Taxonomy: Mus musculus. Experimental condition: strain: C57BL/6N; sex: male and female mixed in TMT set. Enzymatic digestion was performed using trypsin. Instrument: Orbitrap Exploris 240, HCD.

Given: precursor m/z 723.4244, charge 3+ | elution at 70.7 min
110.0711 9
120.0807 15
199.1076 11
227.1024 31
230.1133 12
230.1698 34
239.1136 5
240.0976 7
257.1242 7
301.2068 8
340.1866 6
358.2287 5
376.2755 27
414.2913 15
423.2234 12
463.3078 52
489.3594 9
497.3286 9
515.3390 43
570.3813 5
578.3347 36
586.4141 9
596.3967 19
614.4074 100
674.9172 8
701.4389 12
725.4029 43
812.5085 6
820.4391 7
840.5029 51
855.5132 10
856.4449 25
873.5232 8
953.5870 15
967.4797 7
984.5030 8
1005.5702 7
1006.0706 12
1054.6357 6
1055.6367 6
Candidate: (tmt)-QAYIDK(tmt)LEELMK(tmt)
Reliability: 90%
Other contenders: nothing close
Modified residues: a TMT 6/10/11-plex tag on the N-terminus, a TMT 6/10/11-plex tag on K6 and a TMT 6/10/11-plex tag on K12; Formula: C90[13C]12H169N18[15N]3O27S; Calculated monoisotopic mass: 2167.2531 Da; Precursor mass error: -0.8 ppm; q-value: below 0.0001; Protein: Heat shock protein 105 kDa (Hsph1, Q61699); Location: 687-698; Taxon: Mus musculus; Precursor neutral mass: 2167.251 Da; Order not fixed by the main ion series: A2-D5, K6-M11
Peak assignments:
| m/z | ion |
|---|---|
| 376.2755 | y1 |
| 674.9172 | y7++ |
| 358.2287 | b1 |
| 820.4391 | b5 |
| 230.1698 | whole tag |
Looks chimeric with: (tmt)-ALTVPELTQQMFDSK(tmt) [z=3] - b2 414.2913, y2 463.3078, b3 515.3390, y3 578.3347, b4 614.4074, y4 725.4029, b6 840.5029, y5 856.4449, b7 953.5870, y6 984.5030, b8 1054.6357